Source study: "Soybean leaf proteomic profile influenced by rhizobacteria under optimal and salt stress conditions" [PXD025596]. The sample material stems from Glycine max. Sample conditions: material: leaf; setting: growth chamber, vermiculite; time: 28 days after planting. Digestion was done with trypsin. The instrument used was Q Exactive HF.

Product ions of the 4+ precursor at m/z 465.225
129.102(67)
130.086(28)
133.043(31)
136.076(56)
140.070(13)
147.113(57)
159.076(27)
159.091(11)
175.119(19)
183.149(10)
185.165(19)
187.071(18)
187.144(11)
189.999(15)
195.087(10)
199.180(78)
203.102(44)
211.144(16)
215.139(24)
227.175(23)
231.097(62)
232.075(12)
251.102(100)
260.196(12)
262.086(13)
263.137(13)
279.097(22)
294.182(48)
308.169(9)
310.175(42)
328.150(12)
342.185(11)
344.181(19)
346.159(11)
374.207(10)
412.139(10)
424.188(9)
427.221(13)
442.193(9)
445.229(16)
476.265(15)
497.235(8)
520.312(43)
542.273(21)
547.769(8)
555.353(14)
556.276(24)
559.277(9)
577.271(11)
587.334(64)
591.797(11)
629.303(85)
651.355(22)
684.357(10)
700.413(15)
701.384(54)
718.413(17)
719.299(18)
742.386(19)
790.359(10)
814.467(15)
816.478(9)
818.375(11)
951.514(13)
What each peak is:
m/z 129.102: y1-18
m/z 130.086: y1-17
m/z 133.043: C(cam) immonium
m/z 147.113: y1
m/z 203.102: a2
m/z 231.097: b2
m/z 294.182: y2
m/z 308.169: internal-GHL
m/z 344.181: b3
m/z 412.139: internal-C[Carbamidomethyl]GGH
m/z 427.221: b4-18
m/z 445.229: b4
m/z 476.265: y9^2+
m/z 547.769: y10-17^2+
m/z 556.276: y10^2+
m/z 587.334: y5
m/z 591.797: y11^2+
m/z 700.413: y6
m/z 951.514: y9
ID: TEITC[Carbamidomethyl]AAC[Carbamidomethyl]GGHLGHVFK (99%)
Mods: carbamidomethylation on C5 and carbamidomethylation on C8 | Intensity explained: 36% | Backbone bonds with an ion: 10 of 16 | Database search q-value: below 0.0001 | Neutral mass: 1856.871 Da